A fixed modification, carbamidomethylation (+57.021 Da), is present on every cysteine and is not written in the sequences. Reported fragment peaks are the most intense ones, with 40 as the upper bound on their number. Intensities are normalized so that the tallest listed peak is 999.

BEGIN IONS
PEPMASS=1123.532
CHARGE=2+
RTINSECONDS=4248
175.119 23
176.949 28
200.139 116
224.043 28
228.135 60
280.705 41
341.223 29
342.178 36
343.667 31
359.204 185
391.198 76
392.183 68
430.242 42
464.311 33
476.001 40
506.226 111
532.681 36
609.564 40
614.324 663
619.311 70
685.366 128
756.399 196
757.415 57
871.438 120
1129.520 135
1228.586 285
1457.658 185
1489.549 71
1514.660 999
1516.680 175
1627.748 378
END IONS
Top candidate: NLYDLLGNDVEEDAAPSAPSR [firm]
PTMs: none
Elemental formula: C95H148N26O37
Calculated mass: 2245.0499 Da
Matched intensity: 86%
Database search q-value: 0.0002
Taxon: Candida albicans
Precursor neutral mass: 2245.049 Da
Stretches of unproven order: N1-L2, N8-D9, P16-S17, P19-S20
Peak identities: 175.119 y1; 359.204 y3; 430.242 y4; 614.324 y6; 685.366 y7; 756.399 y8; 871.438 y9; 1129.520 y11; 1228.586 y12; 1457.658 y14; 1514.660 y15; 1627.748 y16; 228.135 b2; 391.198 b3; 506.226 b4; 619.311 b5; 342.178 y3-NH3; 200.139 a2; 392.183 internal-LYD

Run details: The sample was taken from Candida albicans. The sample: strain: T0; genotype: wild type; material: cells; medium: YPD; time: exponential phase (OD 1.0-1.5). The protease here was trypsin. Run on Q Exactive.